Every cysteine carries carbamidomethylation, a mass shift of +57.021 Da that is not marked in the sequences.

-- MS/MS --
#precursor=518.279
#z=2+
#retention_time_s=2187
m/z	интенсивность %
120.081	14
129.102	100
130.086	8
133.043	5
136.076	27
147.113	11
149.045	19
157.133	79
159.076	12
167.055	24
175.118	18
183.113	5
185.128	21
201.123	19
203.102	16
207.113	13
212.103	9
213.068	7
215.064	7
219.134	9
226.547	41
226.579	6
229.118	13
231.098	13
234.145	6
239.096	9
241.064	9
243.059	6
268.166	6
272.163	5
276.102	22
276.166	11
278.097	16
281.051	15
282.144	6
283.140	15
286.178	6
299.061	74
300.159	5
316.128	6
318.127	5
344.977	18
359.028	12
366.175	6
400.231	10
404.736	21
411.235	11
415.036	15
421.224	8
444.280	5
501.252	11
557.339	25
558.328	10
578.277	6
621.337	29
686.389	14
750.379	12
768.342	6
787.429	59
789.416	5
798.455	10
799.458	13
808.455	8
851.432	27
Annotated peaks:
157.133 a2
175.118 y1
185.128 b2
268.166 b3-H2O
286.178 b3
421.224 y3
557.339 y5-CH4SO
621.337 y5
750.379 y6
787.429 y7-CH4SO
851.432 y7
Peptide candidates:
#1 AITESIVM[+15.9949]R 75%
Measured neutral mass: 1034.543 Da

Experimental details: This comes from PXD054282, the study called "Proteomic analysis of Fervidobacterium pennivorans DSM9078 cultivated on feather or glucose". The biological source of the sample is Fervidobacterium pennivorans DSM 9078. Digestion was done with trypsin. Mass spectrometer used: Orbitrap Exploris 480.